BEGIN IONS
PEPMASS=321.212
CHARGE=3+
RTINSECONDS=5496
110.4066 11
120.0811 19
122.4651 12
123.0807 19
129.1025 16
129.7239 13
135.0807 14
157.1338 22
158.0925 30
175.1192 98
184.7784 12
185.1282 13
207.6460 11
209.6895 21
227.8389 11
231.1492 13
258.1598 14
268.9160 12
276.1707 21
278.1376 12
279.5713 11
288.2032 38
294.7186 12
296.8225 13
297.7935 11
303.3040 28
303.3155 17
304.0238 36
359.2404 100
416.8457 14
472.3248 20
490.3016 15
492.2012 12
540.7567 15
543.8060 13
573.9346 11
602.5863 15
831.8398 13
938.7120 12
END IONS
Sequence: KFTLLALR (confidence 99%)
Mods: none; Calculated mass: 960.6120 Da; Cleavages seen: 5 of 7; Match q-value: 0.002; Organism: Mus musculus
Matched peaks: 359.2404 -> y3, 175.1192 -> y1, 288.2032 -> y2, 158.0925 -> y1-NH3, 157.1338 -> internal LA-CO, 276.1707 -> b2, 472.3248 -> y4, 120.0811 -> imm(F), 490.3016 -> b4, 258.1598 -> b2-H2O, 185.1282 -> internal LA

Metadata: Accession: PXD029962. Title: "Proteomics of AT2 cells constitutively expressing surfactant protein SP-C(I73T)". Species: Mus musculus. Sample details: strain: C57BL/6J; material: isolated lung alveolar type 2 cells; genotype: Sftpc I73T knock-in (I73T/CreERT). The peptides come from proteins digested with trypsin. Fragment spectra were generated by HCD and measured on Q Exactive HF.